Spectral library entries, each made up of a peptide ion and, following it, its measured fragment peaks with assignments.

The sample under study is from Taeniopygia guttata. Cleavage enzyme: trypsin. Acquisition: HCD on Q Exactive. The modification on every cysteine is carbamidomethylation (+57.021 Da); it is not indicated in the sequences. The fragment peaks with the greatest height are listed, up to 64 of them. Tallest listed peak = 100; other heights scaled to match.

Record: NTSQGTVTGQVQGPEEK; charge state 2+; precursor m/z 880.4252
<peaks>
(126.2054 5)
(129.0658 7)
(143.0811 9)
(162.4609 5)
(170.0921 5)
(171.0768 7)
(188.1025 39) "a2"
(198.0866 7) "b2-H2O"
(199.0715 6) "b2-NH3"
(216.0978 88) "b2"
(234.4456 5)
(276.1577 6) "y2"
(356.1508 6)
(374.1581 5)
(413.1741 12) "b4-H2O"
(502.2476 27) "y4"
(541.2346 7)
(554.2140 6)
(559.2708 60) "y5"
(571.2424 9) "b6-H2O"
(669.3185 6) "y6-H2O"
(670.3087 33) "b7-H2O"
(687.3295 33) "y6"
(786.3965 20) "y7"
(971.4751 55) "y9"
(1072.5289 100) "y10"
(1171.5859 33) "y11"
(1272.6266 9) "y12"
(1329.6660 52) "y13"
(1457.7094 6) "y14"
(1544.7592 11) "y15"
(1777.8079 5)
</peaks>
Probability: 99%

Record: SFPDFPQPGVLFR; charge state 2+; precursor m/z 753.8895
<peaks>
(115.0865 3)
(120.0806 21) "Imm-F"
(144.0805 2)
(150.0182 2)
(162.0903 2)
(175.1195 11) "y1"
(185.0923 11) "internal-PD-CO"
(198.1235 2) "internal-PQ-CO"
(199.1809 2)
(207.1126 46) "a2"
(213.0869 89) "internal-PD"
(226.1181 18) "internal-PQ"
(230.1138 3)
(235.1064 8) "b2"
(254.1497 2) "internal-PGV"
(262.1535 2)
(314.1506 2) "b3-H2O"
(322.5371 1)
(332.1595 7) "b3"
(360.1544 31) "internal-FPD"
(373.1852 2) "internal-FPQ"
(422.8421 2)
(429.1727 2) "b4-H2O"
(435.2715 5) "y3"
(474.2287 2)
(566.2572 3)
(585.2596 3)
(591.3617 1) "y5"
(671.3832 2) "y6-NH3"
(688.4131 52) "y6"
(799.4443 3) "y7-NH3"
(816.4672 9) "y7"
(896.5010 2) "y8-NH3"
(913.3141 2)
(913.5238 100) "y8"
(1060.5977 22) "y9"
(1127.2253 3)
(1175.6141 11) "y10"
(1272.6761 18) "y11"
</peaks>
Probability: 99%

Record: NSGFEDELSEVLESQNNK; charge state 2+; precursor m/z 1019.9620
<peaks>
(147.1130 11) "y1"
(166.0609 14)
(174.0871 10) "a2"
(175.1188 13)
(177.1023 9) "internal-GF-CO"
(184.0721 9) "b2-H2O"
(185.0559 9) "b2-NH3"
(199.1804 10)
(202.0822 69) "b2"
(205.0970 9) "internal-GF"
(216.0975 8) "internal-SQ"
(227.1751 12)
(241.0940 8) "b3-H2O"
(242.0769 8) "b3-NH3"
(245.0739 8)
(259.1036 49) "b3"
(261.1561 17) "y2"
(277.1185 10) "internal-FE"
(279.1444 9)
(341.1461 7)
(355.1612 9)
(358.1707 12) "y3-NH3"
(375.2001 27) "y3"
(378.1771 18) "a4"
(393.1880 8)
(406.1706 15) "b4"
(449.1658 7) "internal-GFED"
(486.2347 13) "y4-NH3"
(503.2558 17) "y4"
(518.1876 11) "b5-NH3"
(522.2302 19)
(535.2155 10) "b5"
(573.2657 8) "y5-NH3"
(574.2844 39) "y10^2"
(590.2890 87) "y5"
(632.2247 8) "b6-H2O"
(633.2163 8) "b6-NH3"
(650.2402 10) "b6"
(662.3259 11)
(689.3134 8)
(701.3204 11) "y6-H2O"
(719.3319 60) "y6"
(750.3401 15)
(761.2690 12) "b7-H2O"
(762.2563 12) "b7-NH3"
(779.2772 11) "b7"
(815.3944 9) "y7-NH3"
(832.4161 81) "y7"
(863.4379 8)
(875.3444 11) "b8-NH3"
(892.3727 9) "b8"
(931.4854 45) "y8"
(987.4819 15)
(1051.4786 16)
(1060.5267 34) "y9"
(1129.5402 8) "y10-H2O"
(1130.5383 9) "y10-NH3"
(1147.5591 100) "y10"
(1260.6449 43) "y11"
(1389.6809 21) "y12"
(1405.6586 9)
(1504.7147 35) "y13"
(1615.7455 8) "y14-H2O"
(1633.7549 25) "y14"
</peaks>
Probability: 99%

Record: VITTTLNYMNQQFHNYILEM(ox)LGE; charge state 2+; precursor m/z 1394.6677
<peaks>
(205.0823 23) "y2"
(213.1597 69) "b2"
(215.1382 21) "internal-IT"
(233.1314 46) "internal-M(ox)L-CO"
(243.1337 35) "internal-LE"
(259.0747 38) "internal-EM(ox)-H2O"
(261.0939 13)
(261.1264 66) "internal-M(ox)L"
(268.1289 22)
(277.0847 38) "internal-EM(ox)"
(286.1396 32)
(296.1971 39) "b3-H2O"
(298.1746 19)
(314.2078 42) "b3"
(318.1640 50) "y3"
(344.1628 19)
(372.1580 47) "internal-LEM(ox)-H2O"
(374.1737 29)
(390.1702 100) "internal-LEM(ox)"
(397.2421 45) "b4-H2O"
(399.2232 31)
(429.1811 23)
(447.1885 20) "y4-H2O"
(465.2018 59) "y4"
(480.2823 58)
(498.2935 68) "b5-H2O"
(503.2540 23) "internal-ILEM(ox)"
(516.3005 32) "b5"
(560.2762 11)
(593.3698 43)
(611.3726 32) "b6-H2O"
(629.3838 22) "b6"
(707.3261 23) "y6"
(743.4269 23) "b7"
(906.4988 38) "b8"
(917.4460 19)
(1045.4867 29)
(1158.5564 12)
(1176.5208 22)
(1234.5773 26) "y10"
(1287.5985 19)
(1418.6412 20)
(1453.6285 25)
(1565.7078 11)
(1566.7029 19)
(1695.7583 11)
(1751.7836 31) "y14"
(1805.8501 23) "b15"
(1818.8384 23) "y15-CH4SO"
(1882.8433 29) "y15"
(1956.8622 18)
(1968.9348 53) "b16"
(1981.9183 17) "y16-CH4SO"
(1982.8833 20)
(1995.9717 20)
(2045.9167 33) "y16"
(2064.9629 17) "b17-NH3"
(2082.0059 72) "b17"
(2095.9282 25)
(2142.9871 16)
(2159.9897 37) "y17"
(2160.9333 27)
(2195.0833 40) "b18"
(2324.1035 26) "b19"
</peaks>
Probability: 99%